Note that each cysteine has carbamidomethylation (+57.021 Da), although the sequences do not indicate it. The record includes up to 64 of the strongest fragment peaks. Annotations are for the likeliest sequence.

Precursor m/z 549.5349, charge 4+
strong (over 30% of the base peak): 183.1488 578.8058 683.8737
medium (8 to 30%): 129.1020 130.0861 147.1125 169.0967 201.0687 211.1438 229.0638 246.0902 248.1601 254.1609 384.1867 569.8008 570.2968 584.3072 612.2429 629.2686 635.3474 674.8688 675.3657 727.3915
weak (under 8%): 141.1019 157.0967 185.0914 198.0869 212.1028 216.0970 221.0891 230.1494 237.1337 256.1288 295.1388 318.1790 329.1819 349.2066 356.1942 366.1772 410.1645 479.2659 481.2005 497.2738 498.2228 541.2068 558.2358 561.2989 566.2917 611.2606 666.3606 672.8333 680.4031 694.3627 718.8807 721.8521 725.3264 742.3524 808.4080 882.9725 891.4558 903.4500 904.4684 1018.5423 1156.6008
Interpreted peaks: y1 +K 147.1125, y2 +T 248.1601, y3 +T 349.2066, y9 903.4500, y11 +PR 1156.6008, y11++ 578.8058, y13++ +PL 683.8737, y14++ +S 727.3915, b2 +MN 246.0902, b6 558.2358, b7 +A 629.2686, b8 +L 742.3524, y1-H2O 129.1020, y1-NH3 130.0861, y2-H2O 230.1494, y11-H2O++ 569.8008, y11-NH3++ 570.2968, y13-H2O++ 674.8688, y13-NH3++ 675.3657, y14-NH3++ 718.8807, y18-NH3++ 882.9725, b2-NH3 229.0638, b6-NH3 541.2068, b7-H2O 611.2606, b7-NH3 612.2429, b8-NH3 725.3264, internal PA-CO 141.1019, internal SP-CO 157.0967, internal PA 169.0967, internal PL-CO 183.1488, internal SP 185.0914, internal NT-H2O 198.0869, internal PL 211.1438, internal NP 212.1028, internal NT 216.0970, internal PR 254.1609, internal PAS 256.1288, internal SGAL 329.1819, internal PASGA 384.1867, internal PASGAL 497.2738
Peptide call: MNPASGALSPLPRPNGTANTTK, almost certain, 99%
PTMs: none
Molecular formula: C92H155N29O31S
Monoisotopic mass: 2194.1165 Da
Protein: AMMECR1-like protein (AMMECR1L, Q6DCA0)
Protein positions: 79-100
Species: Homo sapiens
Observed mass: 2194.110 Da
Residues the ladder does not order: M1-N2, P3-G6, P10-L11, P12-R13, P14-N19

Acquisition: Species: Homo sapiens. The enzyme used for digestion was trypsin. Dissociation method: HCD.